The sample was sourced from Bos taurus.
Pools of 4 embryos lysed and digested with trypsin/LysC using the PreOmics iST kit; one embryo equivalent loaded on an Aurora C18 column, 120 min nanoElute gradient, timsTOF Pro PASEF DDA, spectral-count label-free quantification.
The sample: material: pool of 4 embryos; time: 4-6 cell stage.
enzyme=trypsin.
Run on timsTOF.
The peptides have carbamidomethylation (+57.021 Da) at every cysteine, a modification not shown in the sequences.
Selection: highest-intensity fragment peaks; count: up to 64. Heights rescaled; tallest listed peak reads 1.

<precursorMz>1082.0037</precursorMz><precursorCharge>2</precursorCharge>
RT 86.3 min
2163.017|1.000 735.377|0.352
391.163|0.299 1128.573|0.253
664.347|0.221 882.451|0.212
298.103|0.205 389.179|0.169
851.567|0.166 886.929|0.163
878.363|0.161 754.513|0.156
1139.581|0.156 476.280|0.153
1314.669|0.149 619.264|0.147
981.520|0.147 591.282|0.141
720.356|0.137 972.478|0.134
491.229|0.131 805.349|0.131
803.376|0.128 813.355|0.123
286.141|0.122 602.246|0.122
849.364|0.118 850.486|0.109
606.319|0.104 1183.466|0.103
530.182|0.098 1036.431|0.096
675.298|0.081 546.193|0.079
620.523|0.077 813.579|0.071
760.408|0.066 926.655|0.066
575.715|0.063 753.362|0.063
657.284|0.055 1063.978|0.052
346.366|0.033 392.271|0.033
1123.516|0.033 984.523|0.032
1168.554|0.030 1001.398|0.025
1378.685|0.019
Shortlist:
#1 ENFVETEGEFVFATSLDTK 99%
Modifications: none | Theoretical neutral mass: 2162.0055 Da | Share of listed intensity explained: 34% | Backbone bonds with an ion: 9 of 18 | Protein match: DNA ligase (LIG1, A0A3S5ZPU0) | Stretches of unproven order: E1-F3, V4-E5, T6-E7, G8-E9, T14-S15, L16-K19
Ion assignments: b3 (391.16), y4 (476.28), b5-NH3 (602.25), b5 (619.26), y6 (664.35), y7 (735.38), b7 (849.36), y8 (882.45), y16++ (886.93), y9 (981.52), y10 (1128.57), y12 (1314.67)